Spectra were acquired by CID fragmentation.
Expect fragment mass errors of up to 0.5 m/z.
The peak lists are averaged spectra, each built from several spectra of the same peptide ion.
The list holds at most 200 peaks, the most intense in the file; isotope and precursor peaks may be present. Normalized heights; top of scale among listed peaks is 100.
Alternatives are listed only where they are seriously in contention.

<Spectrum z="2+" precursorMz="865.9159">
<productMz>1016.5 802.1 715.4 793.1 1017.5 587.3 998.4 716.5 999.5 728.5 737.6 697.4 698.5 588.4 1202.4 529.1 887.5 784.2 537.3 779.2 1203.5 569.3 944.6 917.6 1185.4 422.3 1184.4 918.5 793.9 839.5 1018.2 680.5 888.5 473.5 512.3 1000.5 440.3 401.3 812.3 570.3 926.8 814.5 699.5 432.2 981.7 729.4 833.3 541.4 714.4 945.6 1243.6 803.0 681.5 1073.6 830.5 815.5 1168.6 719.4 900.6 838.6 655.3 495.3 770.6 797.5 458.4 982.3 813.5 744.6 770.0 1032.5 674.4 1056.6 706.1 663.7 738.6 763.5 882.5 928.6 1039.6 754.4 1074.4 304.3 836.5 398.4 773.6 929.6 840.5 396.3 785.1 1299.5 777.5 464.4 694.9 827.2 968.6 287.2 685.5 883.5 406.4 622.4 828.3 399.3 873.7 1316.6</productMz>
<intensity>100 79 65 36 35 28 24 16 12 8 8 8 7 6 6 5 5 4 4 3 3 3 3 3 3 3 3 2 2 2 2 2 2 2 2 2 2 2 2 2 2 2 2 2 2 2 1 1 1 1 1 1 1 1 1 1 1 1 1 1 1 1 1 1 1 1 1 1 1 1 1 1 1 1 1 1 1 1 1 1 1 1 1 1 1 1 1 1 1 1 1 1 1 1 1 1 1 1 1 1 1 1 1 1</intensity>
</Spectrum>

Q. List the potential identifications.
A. ENVWERSDWPREK (98%)

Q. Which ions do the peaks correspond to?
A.
y8++	537.3
y5-H2O	697.4
y5	715.4
y5 iso1	716.5
b11++	728.5
b12++	793.1
b8-H2O	998.4
b8-H2O iso1	999.5
b8	1016.5
b8 iso1	1017.5

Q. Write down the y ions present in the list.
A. y5 and y8.